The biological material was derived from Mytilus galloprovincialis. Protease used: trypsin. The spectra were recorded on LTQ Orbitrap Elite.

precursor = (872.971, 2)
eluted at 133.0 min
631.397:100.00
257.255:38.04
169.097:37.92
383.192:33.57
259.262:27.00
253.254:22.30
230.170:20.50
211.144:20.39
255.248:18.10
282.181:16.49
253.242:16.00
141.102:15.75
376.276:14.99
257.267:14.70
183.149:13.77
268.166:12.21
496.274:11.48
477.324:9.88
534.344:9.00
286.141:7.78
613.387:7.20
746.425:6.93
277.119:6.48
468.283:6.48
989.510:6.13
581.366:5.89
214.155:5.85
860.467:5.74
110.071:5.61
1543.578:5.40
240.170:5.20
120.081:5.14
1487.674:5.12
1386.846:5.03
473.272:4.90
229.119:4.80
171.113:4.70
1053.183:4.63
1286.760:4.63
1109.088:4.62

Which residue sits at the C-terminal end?
That is lysine (K).

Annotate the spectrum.
376.276 (y_1), 477.324 (y_2), 534.344 (y_3), 631.397 (y_4), 746.425 (y_5), 860.467 (y_6), 989.510 (y_7), 211.144 (b_2), 282.181 (b_3), 496.274 (b_5), 613.387 (y_4-H2O), 183.149 (a_2), 468.283 (a_5), 268.166 (internal PAV), 286.141 (internal AVD), 383.192 (internal PAVD), 120.081 (imm F), 230.170 (whole tag)

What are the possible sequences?
LPAVDLFENDPGTK[TMT6plex], probability 99%